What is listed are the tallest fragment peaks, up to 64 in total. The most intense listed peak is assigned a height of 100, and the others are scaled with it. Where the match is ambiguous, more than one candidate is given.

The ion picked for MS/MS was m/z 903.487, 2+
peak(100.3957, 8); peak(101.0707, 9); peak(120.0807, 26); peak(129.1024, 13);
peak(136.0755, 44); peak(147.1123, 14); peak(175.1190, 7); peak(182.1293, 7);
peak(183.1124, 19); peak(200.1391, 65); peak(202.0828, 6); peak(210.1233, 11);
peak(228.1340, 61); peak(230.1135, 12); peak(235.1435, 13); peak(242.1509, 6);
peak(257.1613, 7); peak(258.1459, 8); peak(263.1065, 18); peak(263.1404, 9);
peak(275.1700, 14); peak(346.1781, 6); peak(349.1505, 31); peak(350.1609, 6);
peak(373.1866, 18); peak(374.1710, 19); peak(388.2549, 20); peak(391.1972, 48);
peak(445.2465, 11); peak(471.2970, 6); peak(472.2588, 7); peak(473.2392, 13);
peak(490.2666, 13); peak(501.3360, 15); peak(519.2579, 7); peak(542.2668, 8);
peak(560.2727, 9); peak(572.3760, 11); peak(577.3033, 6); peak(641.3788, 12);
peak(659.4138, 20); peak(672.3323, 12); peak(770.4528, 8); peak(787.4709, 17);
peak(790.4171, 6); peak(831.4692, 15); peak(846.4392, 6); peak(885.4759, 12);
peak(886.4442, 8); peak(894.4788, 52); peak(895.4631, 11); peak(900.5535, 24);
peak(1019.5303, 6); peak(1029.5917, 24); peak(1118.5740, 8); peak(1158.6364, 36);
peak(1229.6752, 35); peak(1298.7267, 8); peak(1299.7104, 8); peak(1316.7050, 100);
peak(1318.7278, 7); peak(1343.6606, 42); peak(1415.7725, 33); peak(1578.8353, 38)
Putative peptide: QVYVSAEELQSALLQK (confidence 90%); QVYVSAEEIQSALLQK (confidence 10%)
PTMs: none; Formula: C80H132N20O27; Bond coverage: 14 of 15; Observed mass: 1804.959 Da; Order not fixed by the main ion series: Q1-V2
Explained peaks under the best match: 101.0707 -> a1, 129.1024 -> y1-H2O, 136.0755 -> imm Y, 147.1123 -> y1, 200.1391 -> a2, 210.1233 -> b2-H2O, 228.1340 -> b2, 235.1435 -> internal VY-CO, 242.1509 -> internal LQ, 257.1613 -> y2-H2O, 258.1459 -> y2-NH3, 263.1404 -> internal VY, 275.1700 -> y2, 373.1866 -> b3-H2O, 374.1710 -> b3-NH3, 388.2549 -> y3, 391.1972 -> b3, 472.2588 -> b4-H2O, 473.2392 -> b4-NH3, 490.2666 -> b4, 501.3360 -> y4, 560.2727 -> b5-NH3, 572.3760 -> y5, 577.3033 -> b5, 659.4138 -> y6, 787.4709 -> y7, 894.4788 -> p-H2O^2, 900.5535 -> y8, 1029.5917 -> y9, 1158.6364 -> y10, 1229.6752 -> y11, 1316.7050 -> y12, 1415.7725 -> y13, 1578.8353 -> y14

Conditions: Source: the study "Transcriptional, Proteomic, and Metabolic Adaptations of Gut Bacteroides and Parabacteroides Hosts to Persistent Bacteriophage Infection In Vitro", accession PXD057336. For digestion, trypsin was used. MS instrument: Orbitrap Exploris 480 | fragmentation: HCD.